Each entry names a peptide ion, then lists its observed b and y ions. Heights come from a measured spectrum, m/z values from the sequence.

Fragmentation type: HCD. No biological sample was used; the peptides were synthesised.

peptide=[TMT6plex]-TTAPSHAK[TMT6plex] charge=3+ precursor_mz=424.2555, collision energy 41
292.6895	16	y3^2
331.2179	21	b1
336.2055	3	y4^2
376.2757	45	y1
432.2656	60	b2
447.3128	100	y2
503.3027	88	b3
584.3718	8	y3
600.3555	6	b4
671.4038	10	y4
687.3875	25	b5
768.4565	5	y5

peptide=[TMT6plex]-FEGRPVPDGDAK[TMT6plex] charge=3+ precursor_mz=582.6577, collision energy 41
360.2055	25	b4^2
376.2757	25	y1
377.2386	21	b1
408.7319	6	b5^2
416.2241	14	y6^2
447.3128	88	y2
458.2661	7	b6^2
506.2812	30	b2
506.7925	1	b7^2
562.3398	9	y3
563.3027	14	b3
564.3060	100	b8^2
619.3613	73	y4
620.8460	18	y10^2
650.3302	49	b10^2
685.3673	9	y11^2
685.8488	5	b11^2
719.4038	5	b4
734.3882	25	y5
831.4410	62	y6
915.5250	2	b6
930.5094	2	y7
1027.5621	15	y8
1127.6046	8	b8
1299.6531	6	b10

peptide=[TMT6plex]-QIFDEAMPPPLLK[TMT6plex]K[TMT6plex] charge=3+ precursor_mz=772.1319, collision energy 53
120.0811	28	Imm-F
358.2288	100	b1
376.2757	21	y1
471.3128	42	b2
528.8809	4	y5^2
577.4073	3	y6^2
618.3813	11	b3
733.4082	56	b4
733.5336	3	y2
846.6177	2	y3
862.4508	23	b5
933.4879	6	b6
1056.7545	2	y5

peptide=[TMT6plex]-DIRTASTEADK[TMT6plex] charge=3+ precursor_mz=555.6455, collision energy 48
307.6948	14	b3^2
345.1971	95	b1
358.2186	5	b4^2
376.2757	100	y1
393.7372	2	b5^2
437.2532	5	b6^2
458.2812	31	b2
487.7770	5	b7^2
491.3027	31	y2
552.2983	21	b8^2
562.3398	42	y3
587.8169	4	b9^2
614.3823	2	b3
645.3304	20	b10^2
660.8697	25	y10^2
691.3824	14	y4
792.4301	7	y5
873.4991	7	b6
879.4621	6	y6
950.4992	3	y7
1051.5469	3	y8
1103.5895	2	b8

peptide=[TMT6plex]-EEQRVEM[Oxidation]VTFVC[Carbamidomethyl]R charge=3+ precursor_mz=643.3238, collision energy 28
175.1190	50	y1
386.7112	50	b4^2
488.2554	100	b2
500.7667	75	b6^2
616.3140	50	b3
674.3424	25	b9^2
682.3341	50	y5
720.8580	75	y11^2
747.8766	50	b10^2
797.4108	25	b11^2

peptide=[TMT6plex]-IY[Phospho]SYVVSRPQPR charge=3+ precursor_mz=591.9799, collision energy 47
175.1190	49	y1
249.1452	3	y4^2
272.1717	46	y2
327.1957	5	y5^2
343.2543	54	b1
370.7117	8	y6^2
400.2303	7	y3
420.2459	15	y7^2
469.7802	8	y8^2
497.2831	100	y4
551.3118	11	y9^2
586.2839	37	b2
594.8278	5	y10^2
653.3842	3	y5
673.3160	69	b3
716.3427	3	y11^2
740.4162	3	y6
836.3793	41	b4
839.4846	6	y7
935.4477	14	b5
1034.5161	2	b6

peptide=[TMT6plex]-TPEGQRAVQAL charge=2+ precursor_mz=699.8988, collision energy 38
132.1019	11	y1
203.1390	6	y2
331.2179	100	b1
449.7508	17	b6^2
485.2694	6	b7^2
534.7935	8	y10^2
557.3132	22	b3
598.8329	22	b9^2
614.3347	6	b4
634.3514	11	b10^2
657.4042	3	y6
742.3933	8	b5
842.4843	19	y8
971.5269	3	y9
1068.5796	72	y10

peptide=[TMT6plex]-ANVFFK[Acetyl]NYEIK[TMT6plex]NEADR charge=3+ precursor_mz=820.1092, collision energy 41
175.1190	90	y1
290.1459	7	y2
301.2073	41	b1
361.1830	30	y3
415.2502	100	b2
490.2256	9	y4
514.3187	74	b3
537.8089	5	y7^2
604.2686	12	y5
661.3871	63	b4
683.8618	5	y9^2
808.4555	36	b5
961.5264	8	y6
978.5610	12	b6
1074.6105	9	y7
1092.6040	11	b7
1203.6531	7	y8
1366.7164	4	y9
1480.7593	6	y10

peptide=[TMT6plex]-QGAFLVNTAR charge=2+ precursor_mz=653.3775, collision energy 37
175.1190	84	y1
246.1561	12	y2
347.2037	10	y3
358.2288	41	b1
415.2502	19	b2
461.2467	10	y4
486.2874	41	b3
560.3151	11	y5
633.3558	100	b4
673.3992	11	y6
746.4398	100	b5
820.4676	13	y7
845.5082	44	b6
891.5047	11	y8
948.5261	63	y9
959.5512	21	b7
1060.5989	10	b8

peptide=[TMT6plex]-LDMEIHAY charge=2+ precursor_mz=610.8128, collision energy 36
182.0812	4	y1
253.1183	2	y2
343.2543	3	b1
390.1772	7	y3
458.2812	16	b2
484.7573	10	b6^2
520.2758	3	b7^2
589.3217	12	b3
718.3643	100	b4
831.4484	71	b5
968.5073	1	b6

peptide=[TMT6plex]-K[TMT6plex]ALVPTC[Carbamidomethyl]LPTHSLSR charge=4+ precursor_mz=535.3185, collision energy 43
175.1190	26	y1
262.1510	3	y2
294.2177	7	b1^2
300.1666	6	y5^2
329.7362	13	b2^2
350.6905	2	y6^2
375.2350	5	y3
386.2783	68	b3^2
399.2169	3	y7^2
435.8125	100	b4^2
462.2671	22	y4
484.3389	4	b5^2
534.8627	24	b6^2
587.4281	3	b1
599.3260	15	y5
614.8781	8	b7^2
658.4652	5	b2
671.4200	1	b8^2
700.3737	12	y6
771.5493	10	b3
797.4265	29	y7
870.6177	14	b4
910.5105	1	y8
1070.5411	1	y9
1268.6416	1	y11